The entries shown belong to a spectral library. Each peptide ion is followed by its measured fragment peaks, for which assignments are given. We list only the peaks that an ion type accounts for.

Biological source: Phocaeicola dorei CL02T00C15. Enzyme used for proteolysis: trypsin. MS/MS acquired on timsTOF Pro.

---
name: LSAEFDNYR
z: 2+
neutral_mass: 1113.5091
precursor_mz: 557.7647
mz: [254.148, 435.198, 448.696, 452.222, 550.225, 567.253, 714.320, 825.355, 843.361, 914.399, 983.419, 1001.431]
intensity: [10, 14, 5, 22, 5, 48, 100, 6, 78, 80, 7, 71]
label: ["b3-H2O", "y3-NH3", "y7-H2O++", "y3", "y4-NH3", "y4", "y5", "y6-H2O", "y6", "y7", "y8-H2O", "y8"]
Probability: 99%

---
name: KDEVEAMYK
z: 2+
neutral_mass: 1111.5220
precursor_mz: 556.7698
mz: [244.132, 310.175, 373.172, 423.209, 424.197, 441.217, 472.245, 484.217, 512.248, 547.769, 548.260, 601.285, 641.307, 655.297, 672.320, 740.364, 803.357, 851.394, 869.414, 984.435]
intensity: [18, 33, 17, 16, 17, 15, 19, 16, 29, 20, 100, 16, 37, 19, 40, 52, 58, 17, 32, 84]
label: ["b2", "y2", "b3", "y3-H2O", "y3-NH3", "y3", "b4", "y8-NH3++", "y4", "precursor-H2O++", "precursor-NH3++", "b5", "y5", "b6-NH3", "b6", "y6", "b7", "y7-H2O", "y7", "y8"]
Probability: 99%

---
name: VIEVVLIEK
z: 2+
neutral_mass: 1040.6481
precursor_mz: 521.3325
mz: [213.161, 243.134, 258.145, 310.175, 328.187, 342.203, 389.240, 413.277, 423.260, 441.271, 471.797, 502.324, 583.378, 601.392, 700.460, 811.488, 829.501, 942.580]
intensity: [6, 2, 3, 2, 8, 11, 13, 3, 6, 17, 5, 19, 2, 24, 27, 7, 100, 23]
label: ["b2", "internal IE", "y2-H2O", "internal EVV-H2O", "internal EVV", "b3", "y3", "a4", "b4-H2O", "b4", "y8++", "y4", "y5-H2O", "y5", "y6", "y7-H2O", "y7", "y8"]
Probability: 99%

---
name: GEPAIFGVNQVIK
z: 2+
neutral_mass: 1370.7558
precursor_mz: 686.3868
mz: [260.195, 282.180, 284.125, 342.178, 355.160, 429.252, 440.250, 468.246, 486.273, 487.326, 509.311, 587.319, 593.353, 601.368, 615.313, 700.436, 757.457, 904.525, 1017.608, 1088.650]
intensity: [2, 9, 6, 3, 19, 7, 6, 20, 4, 2, 3, 3, 100, 9, 11, 10, 50, 60, 17, 5]
label: ["y2", "internal PAI", "b3", "internal VNQ", "b4", "internal PAIF", "a5", "b5", "internal PAIFG", "y4", "y9++", "a6", "y11++", "y5", "b6", "y6", "y7", "y8", "y9", "y10"]
Probability: 99%

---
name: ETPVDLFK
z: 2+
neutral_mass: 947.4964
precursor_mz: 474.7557
mz: [294.182, 312.155, 328.187, 350.700, 359.708, 376.186, 401.226, 407.264, 410.239, 413.201, 425.240, 522.292, 603.354, 621.361, 637.320, 700.402, 718.411, 819.462]
intensity: [19, 50, 7, 3, 45, 5, 3, 11, 2, 5, 39, 48, 2, 48, 2, 4, 100, 2]
label: ["y2", "internal PVD", "internal VDL", "y6-H2O++", "y6++", "internal DLF", "y7-H2O++", "y3", "y7++", "internal TPVD", "internal PVDL", "y4", "y5-H2O", "y5", "b6-H2O", "y6-H2O", "y6", "y7"]
Probability: 99%